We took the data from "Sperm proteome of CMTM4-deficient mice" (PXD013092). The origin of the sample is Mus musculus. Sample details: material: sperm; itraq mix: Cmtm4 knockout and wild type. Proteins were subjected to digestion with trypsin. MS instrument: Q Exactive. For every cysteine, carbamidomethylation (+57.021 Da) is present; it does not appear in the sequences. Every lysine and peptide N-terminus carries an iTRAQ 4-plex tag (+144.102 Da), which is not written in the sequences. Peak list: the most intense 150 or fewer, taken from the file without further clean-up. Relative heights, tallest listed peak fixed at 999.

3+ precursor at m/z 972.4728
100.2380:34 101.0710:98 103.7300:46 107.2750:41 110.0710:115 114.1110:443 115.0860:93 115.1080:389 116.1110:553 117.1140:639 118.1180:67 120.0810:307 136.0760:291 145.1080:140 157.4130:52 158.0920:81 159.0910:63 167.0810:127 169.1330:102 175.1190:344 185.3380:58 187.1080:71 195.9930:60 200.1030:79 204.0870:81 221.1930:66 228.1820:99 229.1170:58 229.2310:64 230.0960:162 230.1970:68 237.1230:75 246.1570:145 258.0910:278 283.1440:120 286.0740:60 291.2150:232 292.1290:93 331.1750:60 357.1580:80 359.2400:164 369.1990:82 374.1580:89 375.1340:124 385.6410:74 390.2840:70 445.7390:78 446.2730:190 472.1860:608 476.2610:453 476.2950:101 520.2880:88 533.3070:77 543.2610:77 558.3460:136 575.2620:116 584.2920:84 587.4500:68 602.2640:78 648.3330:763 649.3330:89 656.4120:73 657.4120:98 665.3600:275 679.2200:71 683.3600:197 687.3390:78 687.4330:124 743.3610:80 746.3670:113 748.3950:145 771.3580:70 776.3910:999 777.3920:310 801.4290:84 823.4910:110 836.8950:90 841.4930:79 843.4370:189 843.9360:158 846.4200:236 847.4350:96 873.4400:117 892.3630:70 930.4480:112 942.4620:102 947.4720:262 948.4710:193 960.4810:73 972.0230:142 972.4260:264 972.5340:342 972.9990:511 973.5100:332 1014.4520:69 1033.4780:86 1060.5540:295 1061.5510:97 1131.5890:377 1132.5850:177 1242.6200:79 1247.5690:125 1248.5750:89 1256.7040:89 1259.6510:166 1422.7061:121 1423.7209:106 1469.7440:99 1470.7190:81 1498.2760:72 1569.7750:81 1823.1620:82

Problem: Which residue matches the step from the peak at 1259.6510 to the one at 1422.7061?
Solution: The spacing comes out at 163.0551. That corresponds to tyrosine (Y), residue mass 163.0633.

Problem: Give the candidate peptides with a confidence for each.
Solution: TISSDQPCVDVFYQALTYVQSGHR, almost certain

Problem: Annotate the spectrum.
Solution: 776.39 -> b6, 648.33 -> b5, 117.11 -> reporter ion, 472.19 -> int PCVD, 116.11 -> reporter ion, 114.11 -> reporter ion, 115.11 -> reporter ion, 1131.59 -> y10, 175.12 -> y1, 777.39 -> b6 13C, 120.08 -> imm F, 1060.55 -> y9, 136.08 -> imm Y, 258.09 -> int PC, 947.47 -> y8, 846.42 -> y7, 683.36 -> y6, 948.47 -> y8 13C, 446.27 -> b3, 1132.59 -> y10 13C, 1259.65 -> y11, 359.24 -> b2, 230.10 -> int PC-CO, 748.40 -> a6, 246.16 -> b1, 145.11 -> intact tag, 1247.57 -> b10, 375.13 -> int CVD, 1422.71 -> y12, 873.44 -> b7, 110.07 -> imm H, 930.45 -> y8-NH3, 1423.72 -> y12 13C, 101.07 -> imm Q, 1061.55 -> y9 13C, 292.13 -> int YQ, 649.33 -> b5 13C, 1248.58 -> b10 13C, 1033.48 -> b8, 584.29 -> y5, 369.20 -> y3, 158.09 -> y1-NH3, 1569.78 -> y13, 357.16 -> int PCV, 1242.62 -> y11-NH3, 200.10 -> int QA, 533.31 -> b4, 118.12 -> reporter ion 13C

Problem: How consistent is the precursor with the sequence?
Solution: m/z calculated: 972.4753. Resulting error: -2.6 ppm.

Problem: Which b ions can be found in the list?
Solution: b1, b2, b3, b4, b5, b6, b7, b8 and b10.

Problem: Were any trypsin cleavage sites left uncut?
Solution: It has none.